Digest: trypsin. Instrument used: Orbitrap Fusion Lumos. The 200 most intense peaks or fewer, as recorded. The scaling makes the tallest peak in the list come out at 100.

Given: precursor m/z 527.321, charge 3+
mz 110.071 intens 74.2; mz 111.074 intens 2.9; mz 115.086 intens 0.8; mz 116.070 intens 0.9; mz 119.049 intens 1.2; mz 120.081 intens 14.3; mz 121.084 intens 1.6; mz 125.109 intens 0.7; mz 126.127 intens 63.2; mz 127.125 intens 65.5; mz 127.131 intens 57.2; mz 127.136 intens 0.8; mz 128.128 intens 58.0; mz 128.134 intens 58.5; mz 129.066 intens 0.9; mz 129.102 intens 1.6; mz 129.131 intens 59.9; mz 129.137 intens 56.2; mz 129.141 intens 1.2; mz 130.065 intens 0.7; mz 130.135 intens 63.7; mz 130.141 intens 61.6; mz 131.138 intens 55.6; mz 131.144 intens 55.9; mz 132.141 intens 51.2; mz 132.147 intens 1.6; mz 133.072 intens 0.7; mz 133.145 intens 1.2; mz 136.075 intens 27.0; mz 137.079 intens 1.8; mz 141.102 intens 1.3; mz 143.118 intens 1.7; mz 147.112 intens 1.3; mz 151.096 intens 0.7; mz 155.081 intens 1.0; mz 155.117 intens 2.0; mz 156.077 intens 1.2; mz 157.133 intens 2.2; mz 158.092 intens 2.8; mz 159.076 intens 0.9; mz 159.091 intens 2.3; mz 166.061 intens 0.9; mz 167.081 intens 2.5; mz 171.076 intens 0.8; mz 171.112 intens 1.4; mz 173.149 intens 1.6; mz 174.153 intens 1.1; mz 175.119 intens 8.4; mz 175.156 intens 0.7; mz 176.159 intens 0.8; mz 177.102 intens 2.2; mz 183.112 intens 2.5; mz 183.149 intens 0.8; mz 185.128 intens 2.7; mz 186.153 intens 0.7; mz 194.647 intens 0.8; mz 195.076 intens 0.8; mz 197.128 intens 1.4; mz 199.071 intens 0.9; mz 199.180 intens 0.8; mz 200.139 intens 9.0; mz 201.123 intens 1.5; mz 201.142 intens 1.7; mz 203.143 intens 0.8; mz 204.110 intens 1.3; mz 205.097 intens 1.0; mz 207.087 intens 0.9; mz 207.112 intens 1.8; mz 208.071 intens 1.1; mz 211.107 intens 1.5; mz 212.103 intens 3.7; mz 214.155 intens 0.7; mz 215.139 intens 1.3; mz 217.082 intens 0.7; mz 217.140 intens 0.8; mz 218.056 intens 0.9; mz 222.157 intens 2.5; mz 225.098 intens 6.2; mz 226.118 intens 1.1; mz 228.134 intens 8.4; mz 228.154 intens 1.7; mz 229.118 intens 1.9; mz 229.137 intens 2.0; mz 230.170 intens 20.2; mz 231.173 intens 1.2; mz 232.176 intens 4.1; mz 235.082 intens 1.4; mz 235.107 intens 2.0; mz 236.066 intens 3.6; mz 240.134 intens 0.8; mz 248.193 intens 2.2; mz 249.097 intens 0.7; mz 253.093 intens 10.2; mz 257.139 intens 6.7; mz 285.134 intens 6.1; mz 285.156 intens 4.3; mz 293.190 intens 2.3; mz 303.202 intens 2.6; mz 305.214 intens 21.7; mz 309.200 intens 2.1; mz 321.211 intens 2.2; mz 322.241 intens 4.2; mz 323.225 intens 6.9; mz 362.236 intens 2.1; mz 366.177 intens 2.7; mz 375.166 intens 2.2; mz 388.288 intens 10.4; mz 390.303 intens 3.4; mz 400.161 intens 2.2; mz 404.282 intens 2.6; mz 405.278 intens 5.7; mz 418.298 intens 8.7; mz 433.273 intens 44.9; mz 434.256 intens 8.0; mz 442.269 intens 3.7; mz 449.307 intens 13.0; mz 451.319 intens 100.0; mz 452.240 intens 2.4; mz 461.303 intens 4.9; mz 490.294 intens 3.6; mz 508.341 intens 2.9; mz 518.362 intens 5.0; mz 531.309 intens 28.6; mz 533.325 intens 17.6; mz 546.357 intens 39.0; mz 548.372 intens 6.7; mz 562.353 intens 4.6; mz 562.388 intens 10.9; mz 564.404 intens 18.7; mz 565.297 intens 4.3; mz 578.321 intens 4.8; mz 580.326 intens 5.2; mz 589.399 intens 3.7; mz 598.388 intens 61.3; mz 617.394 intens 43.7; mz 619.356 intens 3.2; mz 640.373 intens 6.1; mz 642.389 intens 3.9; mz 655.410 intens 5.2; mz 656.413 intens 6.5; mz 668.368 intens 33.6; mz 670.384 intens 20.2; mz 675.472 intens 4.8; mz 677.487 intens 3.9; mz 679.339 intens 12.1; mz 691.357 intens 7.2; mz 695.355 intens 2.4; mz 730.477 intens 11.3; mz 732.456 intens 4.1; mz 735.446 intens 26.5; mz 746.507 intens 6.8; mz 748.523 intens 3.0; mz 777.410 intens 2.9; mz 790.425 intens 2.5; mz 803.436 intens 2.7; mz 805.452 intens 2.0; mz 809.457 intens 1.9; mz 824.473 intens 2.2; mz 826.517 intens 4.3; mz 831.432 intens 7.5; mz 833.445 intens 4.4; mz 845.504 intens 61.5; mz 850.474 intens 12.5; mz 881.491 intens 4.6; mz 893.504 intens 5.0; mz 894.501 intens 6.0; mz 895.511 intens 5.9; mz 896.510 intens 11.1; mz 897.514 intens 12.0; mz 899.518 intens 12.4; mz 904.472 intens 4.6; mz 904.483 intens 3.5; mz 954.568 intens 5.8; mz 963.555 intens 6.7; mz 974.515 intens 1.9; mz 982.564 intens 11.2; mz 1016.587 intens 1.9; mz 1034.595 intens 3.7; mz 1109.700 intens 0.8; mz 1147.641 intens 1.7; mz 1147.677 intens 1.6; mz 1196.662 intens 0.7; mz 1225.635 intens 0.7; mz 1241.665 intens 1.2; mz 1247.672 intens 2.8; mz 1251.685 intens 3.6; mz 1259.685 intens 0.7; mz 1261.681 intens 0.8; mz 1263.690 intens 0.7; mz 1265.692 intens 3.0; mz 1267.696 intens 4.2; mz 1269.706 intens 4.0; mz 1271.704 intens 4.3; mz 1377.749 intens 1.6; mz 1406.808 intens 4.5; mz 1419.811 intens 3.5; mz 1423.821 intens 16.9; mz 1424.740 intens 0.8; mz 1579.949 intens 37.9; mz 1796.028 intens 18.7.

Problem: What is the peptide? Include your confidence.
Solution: (+304.21)-QLALDHFK(+304.21)
Reliability: 0.99
Not ruled out: none in contention

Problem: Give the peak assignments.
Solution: 110.071 immonium H | 111.074 immonium H isotope | 120.081 immonium F | 121.084 immonium F isotope | 126.127 tag reporter | 127.125 tag reporter | 127.131 tag reporter | 127.136 tag reporter | 128.128 tag reporter | 128.134 tag reporter | 129.131 tag reporter | 129.137 tag reporter | 129.141 tag reporter | 130.135 tag reporter | 130.141 tag reporter | 131.138 tag reporter | 131.144 tag reporter | 132.141 tag reporter | 132.147 tag reporter | 133.145 tag reporter | 157.133 LA-CO internal | 185.128 LA internal | 201.123 LD-CO internal | 225.098 DH-CO internal | 229.118 LD internal | 253.093 DH internal | 257.139 HF-CO internal | 285.134 HF internal | 305.214 cleaved tag | 366.177 LDH internal | 400.161 DHF internal | 405.278 a1 | 433.273 b1 | 451.319 y1 | 518.362 a2 | 546.357 b2 | 589.399 a3 | 598.388 y2 | 617.394 b3 | 730.477 b4 | 735.446 y3 | 833.445 y4-NH3 | 845.504 b5 | 850.474 y4 | 954.568 a6 | 963.555 y5 | 982.564 b6 | 1016.587 y6-H2O | 1034.595 y6 | 1147.677 y7 | 1579.949 precursor

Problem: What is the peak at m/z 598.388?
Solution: The identity of the m/z 598.388 peak is y2: the last 2 residues (FK), charge 1+.